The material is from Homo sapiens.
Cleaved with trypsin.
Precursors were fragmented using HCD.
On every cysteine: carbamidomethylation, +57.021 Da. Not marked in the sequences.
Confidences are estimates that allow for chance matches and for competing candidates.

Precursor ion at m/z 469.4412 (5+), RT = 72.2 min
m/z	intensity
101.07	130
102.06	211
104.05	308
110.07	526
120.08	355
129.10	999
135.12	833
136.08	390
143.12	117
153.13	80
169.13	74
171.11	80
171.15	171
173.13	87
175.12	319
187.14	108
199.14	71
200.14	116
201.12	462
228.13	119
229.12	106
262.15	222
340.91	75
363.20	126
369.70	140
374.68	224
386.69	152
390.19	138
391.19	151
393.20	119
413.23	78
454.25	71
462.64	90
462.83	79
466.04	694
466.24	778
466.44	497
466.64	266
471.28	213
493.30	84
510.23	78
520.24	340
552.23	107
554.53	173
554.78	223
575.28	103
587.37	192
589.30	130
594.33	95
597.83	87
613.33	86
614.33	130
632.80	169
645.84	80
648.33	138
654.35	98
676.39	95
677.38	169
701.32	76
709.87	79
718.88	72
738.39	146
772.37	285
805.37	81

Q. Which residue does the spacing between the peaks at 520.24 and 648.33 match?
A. The gap amounts to 128.09; the matching residue is lysine (K) at residue mass 128.09.

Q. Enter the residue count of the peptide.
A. 20 residues in total.

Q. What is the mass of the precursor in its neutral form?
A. 2342.170 Da, where the mass equals 5 times (m/z − 1.00728).

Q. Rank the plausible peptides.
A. KLRGTADVTHDLQEMKEESR 0.99

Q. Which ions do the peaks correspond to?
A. 101.07 (imm. Q), 102.06 (imm. E), 104.05 (imm. M), 110.07 (imm. H), 175.12 (y1+), 262.15 (y2+), 363.20 (b7-NH3++), 390.19 (y6++), 391.19 (y3+), 466.04 (prec-NH3^5), 466.24 (prec-NH3^5 isotope), 466.44 (prec-NH3^5 2nd isotope), 466.64 (prec-NH3^5 3rd isotope), 510.23 (y8-NH3++), 520.24 (y4+), 575.28 (y9++), 589.30 (b11-NH3++), 597.83 (b11++), 632.80 (y10++), 645.84 (b12-NH3++), 648.33 (y5+), 654.35 (b12++), 701.32 (y11++), 709.87 (b13-NH3++)